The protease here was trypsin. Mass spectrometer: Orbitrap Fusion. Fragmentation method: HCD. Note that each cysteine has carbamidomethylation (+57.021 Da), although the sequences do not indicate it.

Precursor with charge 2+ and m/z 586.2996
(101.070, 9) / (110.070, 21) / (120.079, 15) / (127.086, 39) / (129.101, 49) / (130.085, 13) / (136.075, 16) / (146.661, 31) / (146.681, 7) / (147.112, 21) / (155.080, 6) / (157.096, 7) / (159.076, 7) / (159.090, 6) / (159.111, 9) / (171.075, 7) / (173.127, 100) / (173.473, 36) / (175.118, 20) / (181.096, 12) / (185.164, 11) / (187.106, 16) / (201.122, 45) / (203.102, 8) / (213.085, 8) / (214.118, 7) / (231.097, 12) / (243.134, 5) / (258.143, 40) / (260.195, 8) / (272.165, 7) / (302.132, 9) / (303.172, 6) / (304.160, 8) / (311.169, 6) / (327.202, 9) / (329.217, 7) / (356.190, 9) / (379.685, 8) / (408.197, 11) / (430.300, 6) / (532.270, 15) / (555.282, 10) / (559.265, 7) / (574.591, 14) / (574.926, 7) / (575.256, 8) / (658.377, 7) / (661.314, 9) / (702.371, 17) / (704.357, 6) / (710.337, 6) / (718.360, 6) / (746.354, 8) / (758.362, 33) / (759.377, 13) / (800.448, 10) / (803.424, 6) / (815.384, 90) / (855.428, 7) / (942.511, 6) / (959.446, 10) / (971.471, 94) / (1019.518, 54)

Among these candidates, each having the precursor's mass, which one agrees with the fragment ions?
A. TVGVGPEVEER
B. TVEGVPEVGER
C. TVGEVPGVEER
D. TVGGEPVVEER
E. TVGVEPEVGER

A fits best.

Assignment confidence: very strong, 99%
Peak labels:
m/z 127.086: int GP-CO
m/z 129.101: int VG-CO
m/z 155.080: int GP
m/z 157.096: int VG
m/z 173.127: a2
m/z 175.118: y1
m/z 201.122: b2
m/z 214.118: int GVG
m/z 258.143: b3
m/z 304.160: y2
m/z 311.169: int GVGP
m/z 379.685: y6 2+
m/z 408.197: y7 2+
m/z 532.270: y4
m/z 661.314: y5
m/z 758.362: y6
m/z 815.384: y7
m/z 971.471: y9